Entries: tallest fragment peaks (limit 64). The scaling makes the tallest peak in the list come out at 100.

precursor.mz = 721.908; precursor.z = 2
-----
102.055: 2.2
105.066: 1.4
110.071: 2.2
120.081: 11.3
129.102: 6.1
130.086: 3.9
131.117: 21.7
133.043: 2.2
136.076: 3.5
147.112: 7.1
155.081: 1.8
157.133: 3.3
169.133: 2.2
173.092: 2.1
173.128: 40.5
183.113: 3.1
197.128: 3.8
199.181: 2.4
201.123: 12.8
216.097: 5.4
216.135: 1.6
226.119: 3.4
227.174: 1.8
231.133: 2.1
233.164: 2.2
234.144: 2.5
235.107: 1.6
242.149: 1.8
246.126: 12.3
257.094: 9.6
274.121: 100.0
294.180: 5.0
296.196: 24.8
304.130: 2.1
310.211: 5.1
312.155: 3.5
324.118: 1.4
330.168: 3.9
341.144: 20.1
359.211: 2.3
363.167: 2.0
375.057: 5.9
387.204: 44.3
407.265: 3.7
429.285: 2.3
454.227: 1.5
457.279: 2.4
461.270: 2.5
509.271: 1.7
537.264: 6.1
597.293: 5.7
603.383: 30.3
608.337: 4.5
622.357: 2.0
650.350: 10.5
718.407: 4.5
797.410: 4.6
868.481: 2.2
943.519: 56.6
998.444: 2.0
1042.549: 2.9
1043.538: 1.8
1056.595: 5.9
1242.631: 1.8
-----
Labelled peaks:
147.11 → y1
294.18 → y2
407.27 → y3
603.38 → y5
718.41 → y6
943.52 → y8
1056.60 → y9
274.12 → b2
387.20 → b3
129.10 → y1-H2O
130.09 → y1-NH3
246.13 → a2
359.21 → a3
169.13 → int PV-CO
197.13 → int PV
199.18 → int II-CO
226.12 → int PQ
227.17 → int II
310.21 → int PVL
312.16 → int DPV
341.14 → int PQD
454.23 → int IPQD
457.28 → int PVLF
537.26 → int PQDPV
650.35 → int PQDPVL
120.08 → immonium F
133.04 → immonium C(cam)
Candidate: LC(+57.02)IIPQDPVLFK (0.99)
Mods: carbamidomethylation on C2
Formula: C68H111N15O17S
Calculated monoisotopic mass: 1441.8003 Da
Matched intensity: 65%
Cleavages seen: 8 of 11
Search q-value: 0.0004
Neutral mass: 1441.801 Da
Order taken from the database: L1-C2, P5-Q6, P8-V9

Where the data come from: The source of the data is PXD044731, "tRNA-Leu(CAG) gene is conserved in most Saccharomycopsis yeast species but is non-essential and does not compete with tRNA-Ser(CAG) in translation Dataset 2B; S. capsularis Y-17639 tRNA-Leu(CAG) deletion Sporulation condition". The sample originates from Saccharomycopsis capsularis. Sample conditions: strain: NRRL Y-17639; genotype: tRNA-Leu(CAG) deletion; material: cells; treatment: sporulation condition; medium: YM agar; time: 24 days at 25 °C. Protease used: trypsin. For these measurements the instrument was Q Exactive. Processing: isotope clusters collapsed and converted to charge 1; other peaks left as measured.